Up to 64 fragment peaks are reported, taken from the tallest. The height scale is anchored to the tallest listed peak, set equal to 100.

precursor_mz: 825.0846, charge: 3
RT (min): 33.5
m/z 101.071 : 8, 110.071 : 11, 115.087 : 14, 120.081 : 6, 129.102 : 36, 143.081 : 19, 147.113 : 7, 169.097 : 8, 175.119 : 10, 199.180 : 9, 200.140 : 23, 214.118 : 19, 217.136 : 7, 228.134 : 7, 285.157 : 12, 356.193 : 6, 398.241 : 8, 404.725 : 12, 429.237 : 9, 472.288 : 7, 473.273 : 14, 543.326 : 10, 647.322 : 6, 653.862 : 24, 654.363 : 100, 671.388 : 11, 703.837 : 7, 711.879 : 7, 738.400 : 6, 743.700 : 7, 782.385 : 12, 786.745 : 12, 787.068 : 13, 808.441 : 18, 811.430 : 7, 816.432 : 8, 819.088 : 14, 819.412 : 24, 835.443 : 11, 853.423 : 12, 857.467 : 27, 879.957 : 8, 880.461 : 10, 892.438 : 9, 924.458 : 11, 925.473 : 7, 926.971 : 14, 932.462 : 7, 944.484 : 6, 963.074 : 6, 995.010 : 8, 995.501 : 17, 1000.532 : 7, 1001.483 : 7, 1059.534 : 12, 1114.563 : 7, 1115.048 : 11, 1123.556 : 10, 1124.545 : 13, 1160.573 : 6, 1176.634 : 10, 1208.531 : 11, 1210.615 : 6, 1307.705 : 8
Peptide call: NLQETEHFFGLGDKPC[Propionamide]ALNLR
Estimated probability: 0.35
Alternatives: something unlisted 0.65
Annotation:
857.467 y7+
819.412 p-NH3+++
200.140 a2+
787.068 y20+++
1059.534 y18++
1115.048 y19-NH3++
110.071 immonium H
175.119 y1+
1123.556 y19++
880.461 y15++ isotope
429.237 y7++
101.071 immonium Q
995.010 y17++
879.957 y15++
228.134 b2+
811.430 y14++
944.484 y16++
120.081 immonium F
356.193 b3+

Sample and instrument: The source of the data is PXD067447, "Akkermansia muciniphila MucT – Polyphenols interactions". Sample species: Akkermansia muciniphila ATCC BAA-835. Sample conditions: strain: MucT (ATCC BAA-835); material: cells; medium: basal medium; treatment: vehicle control; time: 21 h. Peptides were generated by digestion with trypsin. Instrument used: Orbitrap Exploris 480. Fragmentation used: HCD.